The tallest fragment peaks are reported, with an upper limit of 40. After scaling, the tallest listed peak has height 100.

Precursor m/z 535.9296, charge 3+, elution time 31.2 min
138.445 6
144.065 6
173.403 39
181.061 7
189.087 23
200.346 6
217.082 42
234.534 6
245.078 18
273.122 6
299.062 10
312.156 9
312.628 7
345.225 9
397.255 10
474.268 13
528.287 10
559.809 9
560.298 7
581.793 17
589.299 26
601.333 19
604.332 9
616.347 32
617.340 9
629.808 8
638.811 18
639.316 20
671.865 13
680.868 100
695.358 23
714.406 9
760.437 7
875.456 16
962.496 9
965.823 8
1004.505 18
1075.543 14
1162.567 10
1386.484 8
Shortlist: {"DTLNSAEDSYLHLK": 0.99}
Elemental formula: C69H108N18O26
Precursor error: -0.8 ppm
Explained intensity: 37%
Backbone bonds with an ion: 8 of 13
Organism: Ferrimicrobium acidiphilum
Measured neutral mass: 1604.767 Da
Order not fixed by the main ion series: D1-T2, S9-L11, H12-K14
Fragment ions: [(217.082, "b2"), (695.358, "y12++"), (189.087, "a2"), (639.316, "y11++ isotope"), (1004.505, "y8"), (638.811, "y11++"), (581.793, "y10++"), (875.456, "y7"), (1075.543, "y9"), (397.255, "y3"), (1162.567, "y10"), (312.156, "b3-H2O"), (629.808, "y11-H2O++"), (760.437, "y6")]

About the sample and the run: organism=Ferrimicrobium acidiphilum DSM 19497. Experimental condition: strain: DSM 19497; material: cells. Protein digestion was performed with trypsin. Acquired on Orbitrap Fusion with HCD.